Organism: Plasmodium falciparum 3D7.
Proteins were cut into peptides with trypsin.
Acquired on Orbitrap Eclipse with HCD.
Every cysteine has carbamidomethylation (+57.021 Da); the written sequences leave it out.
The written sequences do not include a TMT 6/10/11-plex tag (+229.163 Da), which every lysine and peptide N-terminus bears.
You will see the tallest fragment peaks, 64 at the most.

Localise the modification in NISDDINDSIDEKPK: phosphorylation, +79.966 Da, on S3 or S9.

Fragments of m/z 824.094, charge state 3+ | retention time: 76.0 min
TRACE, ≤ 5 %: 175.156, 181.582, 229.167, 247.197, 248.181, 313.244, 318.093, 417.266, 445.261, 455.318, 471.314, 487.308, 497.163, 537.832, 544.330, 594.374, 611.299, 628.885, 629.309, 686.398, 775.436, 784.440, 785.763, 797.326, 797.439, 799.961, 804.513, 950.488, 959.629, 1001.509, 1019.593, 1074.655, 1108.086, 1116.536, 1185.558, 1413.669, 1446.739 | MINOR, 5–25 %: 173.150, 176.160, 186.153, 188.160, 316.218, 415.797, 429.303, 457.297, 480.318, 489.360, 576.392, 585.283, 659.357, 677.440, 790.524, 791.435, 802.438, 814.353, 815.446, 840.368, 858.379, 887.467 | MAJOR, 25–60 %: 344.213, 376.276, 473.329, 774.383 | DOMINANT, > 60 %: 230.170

The modification resides on S9; written in full, NISDDINDS[Phospho]IDEKPK. It is S9, and not S3, that fits b4 at 659.357, b5 at 774.383 and b6 at 887.467.

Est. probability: 99%
What each peak is: 230.170: intact tag; 316.218: a1; 318.093: SDD internal; 344.213: b1; 376.276: y1; 415.797: y3^2; 429.303: a2; 455.318: y2-H2O; 457.297: b2; 471.314: y4-H2O^2; 473.329: y2; 480.318: y4^2; 487.308: EK internal; 537.832: y5^2; 544.330: b3; 594.374: y6^2; 628.885: y7-H3PO4^2; 659.357: b4; 686.398: y8-H3PO4^2; 774.383: b5; 791.435: precursor-H3PO4^3; 799.961: y10-H3PO4^2; 887.467: b6; 950.488: b13-H3PO4^2; 959.629: y4; 1001.509: b7; 1074.655: y5; 1116.536: b8; 1185.558: b9-H3PO4; 1413.669: b11-H3PO4